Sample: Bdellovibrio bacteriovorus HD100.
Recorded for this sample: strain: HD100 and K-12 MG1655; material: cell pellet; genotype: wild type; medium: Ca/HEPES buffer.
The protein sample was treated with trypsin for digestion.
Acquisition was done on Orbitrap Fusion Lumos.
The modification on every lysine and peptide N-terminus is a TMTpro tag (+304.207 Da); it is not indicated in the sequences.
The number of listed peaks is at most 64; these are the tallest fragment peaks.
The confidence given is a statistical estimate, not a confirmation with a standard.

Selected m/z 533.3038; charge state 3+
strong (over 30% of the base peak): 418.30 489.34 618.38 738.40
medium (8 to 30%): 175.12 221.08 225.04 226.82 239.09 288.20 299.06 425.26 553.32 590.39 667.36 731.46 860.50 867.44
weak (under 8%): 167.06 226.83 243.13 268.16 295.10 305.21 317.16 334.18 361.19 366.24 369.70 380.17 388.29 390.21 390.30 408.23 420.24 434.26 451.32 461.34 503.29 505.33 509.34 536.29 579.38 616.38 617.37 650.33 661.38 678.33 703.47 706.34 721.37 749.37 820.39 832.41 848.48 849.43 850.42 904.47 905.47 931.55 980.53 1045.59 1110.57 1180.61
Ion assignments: {"175.12": "y1", "243.13": "EL internal", "288.20": "y2", "305.21": "tag ion", "334.18": "y5(2+)", "361.19": "y6-NH3(2+)", "369.70": "y6(2+)", "380.17": "NQH internal", "390.30": "a1", "408.23": "y3-NH3", "418.30": "b1", "425.26": "y3", "461.34": "a2", "489.34": "b2", "536.29": "y4-NH3", "553.32": "y4", "590.39": "a3", "618.38": "b3", "650.33": "y5-NH3", "667.36": "y5", "703.47": "a4", "721.37": "y6-NH3", "731.46": "b4", "738.40": "y6", "849.43": "y7-H2O", "850.42": "y7-NH3", "860.50": "b5", "867.44": "y7", "931.55": "b6", "980.53": "y8", "1045.59": "b7", "1180.61": "y10"}
Putative peptide: LAELEANQHLR 0.99
Modifications: only the fixed ones
Chemical formula: C63[13C]7H117N19[15N]2O21
Calculated monoisotopic mass: 1596.8908 Da
Error: -0.8 ppm
Cleavages seen: 10 of 10
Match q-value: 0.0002
Source protein: Putative outer membrane protein (Bd0494, Q6MQH3)
Location: 35-45
Order taken from the database: none